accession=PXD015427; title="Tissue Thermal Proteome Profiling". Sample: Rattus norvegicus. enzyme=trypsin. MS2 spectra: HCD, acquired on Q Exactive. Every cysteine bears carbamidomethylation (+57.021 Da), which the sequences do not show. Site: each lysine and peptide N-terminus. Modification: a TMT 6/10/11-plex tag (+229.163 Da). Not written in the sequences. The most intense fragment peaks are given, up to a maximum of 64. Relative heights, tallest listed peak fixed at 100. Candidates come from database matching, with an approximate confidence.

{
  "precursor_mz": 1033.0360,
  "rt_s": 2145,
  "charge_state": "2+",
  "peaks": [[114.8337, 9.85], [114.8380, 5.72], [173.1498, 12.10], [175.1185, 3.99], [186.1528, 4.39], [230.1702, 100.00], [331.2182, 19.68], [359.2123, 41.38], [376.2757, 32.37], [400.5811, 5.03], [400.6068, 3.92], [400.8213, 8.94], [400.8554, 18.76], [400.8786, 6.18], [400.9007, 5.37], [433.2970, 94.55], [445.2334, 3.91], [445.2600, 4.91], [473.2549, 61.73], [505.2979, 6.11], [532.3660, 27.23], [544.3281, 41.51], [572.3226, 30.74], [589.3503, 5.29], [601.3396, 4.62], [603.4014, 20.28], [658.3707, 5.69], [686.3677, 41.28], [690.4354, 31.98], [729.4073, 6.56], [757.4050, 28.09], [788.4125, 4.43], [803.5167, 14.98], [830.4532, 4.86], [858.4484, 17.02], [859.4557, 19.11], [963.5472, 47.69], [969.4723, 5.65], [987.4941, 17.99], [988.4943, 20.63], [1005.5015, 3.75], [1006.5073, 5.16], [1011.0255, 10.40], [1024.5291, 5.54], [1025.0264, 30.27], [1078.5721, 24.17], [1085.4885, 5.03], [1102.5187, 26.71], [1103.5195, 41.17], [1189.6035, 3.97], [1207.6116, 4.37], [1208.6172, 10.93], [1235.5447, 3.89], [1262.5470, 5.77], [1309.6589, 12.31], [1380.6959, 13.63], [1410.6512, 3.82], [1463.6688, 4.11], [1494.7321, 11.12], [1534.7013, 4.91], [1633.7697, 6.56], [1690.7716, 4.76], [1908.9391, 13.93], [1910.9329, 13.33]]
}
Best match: ENVNATEN[Deamidated]CISAVGK, very strong, 99%
Modified residues: deamidation on N8; Formula: C80[13C]8H147N21[15N]2O31S; Calculated monoisotopic mass: 2064.0563 Da; Precursor mass error: +0.5 ppm; Intensity explained: 71%; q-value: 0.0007; Species: Rattus norvegicus; Precursor neutral mass: 2064.057 Da; Order taken from the database: none
Fragment matches: 230.1702 [whole tag], 433.2970 [y2], 473.2549 [b2], 963.5472 [y7], 544.3281 [a3], 359.2123 [b1], 686.3677 [b4], 376.2757 [y1], 690.4354 [y5], 572.3226 [b3], 757.4050 [b5], 532.3660 [y3], 1102.5187 [b8], 1078.5721 [y8], 988.4943 [b7 13C], 603.4014 [y4], 331.2182 [a1], 987.4941 [b7], 858.4484 [b6], 803.5167 [y6], 729.4073 [a5], 1262.5470 [b9], 658.3707 [a4], 969.4723 [b7-H2O], 1024.5291 [parent-NH3++], 1085.4885 [b8-NH3], 445.2600 [a2], 830.4532 [a6], 1207.6116 [y9], 1189.6035 [y9-H2O]